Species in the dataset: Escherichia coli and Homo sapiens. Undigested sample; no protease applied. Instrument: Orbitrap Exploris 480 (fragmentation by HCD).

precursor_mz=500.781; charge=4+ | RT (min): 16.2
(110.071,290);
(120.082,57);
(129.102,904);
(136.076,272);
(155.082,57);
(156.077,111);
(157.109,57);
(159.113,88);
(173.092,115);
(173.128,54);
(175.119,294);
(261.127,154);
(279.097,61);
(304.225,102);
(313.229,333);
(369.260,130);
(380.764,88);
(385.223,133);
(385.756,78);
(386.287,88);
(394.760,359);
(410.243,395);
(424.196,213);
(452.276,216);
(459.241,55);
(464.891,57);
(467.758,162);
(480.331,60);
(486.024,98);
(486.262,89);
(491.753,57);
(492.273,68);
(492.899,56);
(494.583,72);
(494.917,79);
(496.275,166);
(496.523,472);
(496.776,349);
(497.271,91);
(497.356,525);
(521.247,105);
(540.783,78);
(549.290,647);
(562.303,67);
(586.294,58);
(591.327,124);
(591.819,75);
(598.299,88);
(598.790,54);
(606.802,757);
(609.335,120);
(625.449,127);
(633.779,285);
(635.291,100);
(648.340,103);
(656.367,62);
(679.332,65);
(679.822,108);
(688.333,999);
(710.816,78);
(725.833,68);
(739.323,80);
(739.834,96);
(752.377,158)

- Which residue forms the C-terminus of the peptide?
  Arginine, R.

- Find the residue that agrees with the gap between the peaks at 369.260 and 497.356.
  The gap comes to 128.096. The residue that fits is lysine (K), residue mass 128.095.

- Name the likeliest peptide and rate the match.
  RVLKKYDYDSSSVRKR
Match confidence: confident

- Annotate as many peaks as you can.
  175.119 y1; 410.243 y7²⁺; 467.758 y8²⁺; 549.290 y9²⁺; 606.802 y10²⁺; 688.333 y11²⁺; 752.377 y12²⁺; 369.260 b3; 497.356 b4; 625.449 b5; 313.229 b5²⁺; 394.760 b6²⁺; 452.276 b7²⁺; 609.335 b15³⁺; 157.109 y1-H2O; 459.241 y8-NH3²⁺; 679.332 y11-H2O²⁺; 679.822 y11-NH3²⁺; 480.331 b4-NH3; 304.225 b5-H2O²⁺; 385.756 b6-H2O²⁺; 496.275 precursor-H2O⁴⁺; 496.523 precursor-NH3⁴⁺; 279.097 YD internal; 136.076 immonium Y; 496.776 precursor-NH3⁴⁺ isotope